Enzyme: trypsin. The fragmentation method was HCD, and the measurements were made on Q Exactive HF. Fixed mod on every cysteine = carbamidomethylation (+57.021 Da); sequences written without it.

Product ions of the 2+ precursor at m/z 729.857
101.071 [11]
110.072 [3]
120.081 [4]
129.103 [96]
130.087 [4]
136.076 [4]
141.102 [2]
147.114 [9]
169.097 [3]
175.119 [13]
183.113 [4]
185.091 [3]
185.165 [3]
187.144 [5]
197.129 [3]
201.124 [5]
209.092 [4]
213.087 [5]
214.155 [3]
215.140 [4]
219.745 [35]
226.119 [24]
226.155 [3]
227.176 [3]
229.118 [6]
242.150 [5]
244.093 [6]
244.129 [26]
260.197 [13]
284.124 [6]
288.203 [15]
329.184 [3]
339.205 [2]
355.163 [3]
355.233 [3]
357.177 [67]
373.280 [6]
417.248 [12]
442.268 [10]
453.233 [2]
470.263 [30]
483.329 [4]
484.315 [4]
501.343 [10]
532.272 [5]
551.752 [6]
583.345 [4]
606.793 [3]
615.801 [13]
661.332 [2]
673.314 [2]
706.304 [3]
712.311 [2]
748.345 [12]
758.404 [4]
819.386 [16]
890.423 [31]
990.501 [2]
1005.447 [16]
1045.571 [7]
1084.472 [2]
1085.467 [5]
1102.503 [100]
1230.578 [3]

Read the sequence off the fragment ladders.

The precursor m/z of 729.857 at charge 2+ translates to a neutral mass of 1457.699 Da.

y ions in order from the C-terminus, measured from water plus a proton (19.018):
y1 175.119: +156.101 = R
y2 288.203: +113.084 = L/I
y3 417.248: +129.045 = E
y4 532.272: +115.024 = D
y6 748.345: +216.073 = a gap that may be D + T, or E + S (this step gives no order)
y7 819.386: +71.041 = A
y8 890.423: +71.037 = A
y9 1005.447: +115.024 = D
y10 1102.503: +97.056 = P
How far from the last y ion to MH+? 356.20 = a stretch of undetermined residues

Combined: (356.20 Da)PDAA(216.073 Da)DELR. These steps give only the mass of each gap. L = Leu or Ile.

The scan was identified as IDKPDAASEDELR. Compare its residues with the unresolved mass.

IDK accounts for the 356.20 gap (calc. 356.206).
SE accounts for the 216.073 gap (calc. 216.075).
The whole peptide comes to 1457.700 Da, against 1457.699 measured.

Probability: 99%
Identified fragments: 175.119 [y1] | 201.124 [a2] | 229.118 [b2] | 284.124 [int PDA] | 288.203 [y2] | 339.205 [b3-H2O] | 355.163 [int PDAA] | 417.248 [y3] | 532.272 [y4] | 551.752 [y10++] | 606.793 [y11-H2O++] | 615.801 [y11++] | 673.314 [y12++] | 748.345 [y6] | 819.386 [y7] | 890.423 [y8] | 1005.447 [y9] | 1085.467 [y10-NH3] | 1102.503 [y10]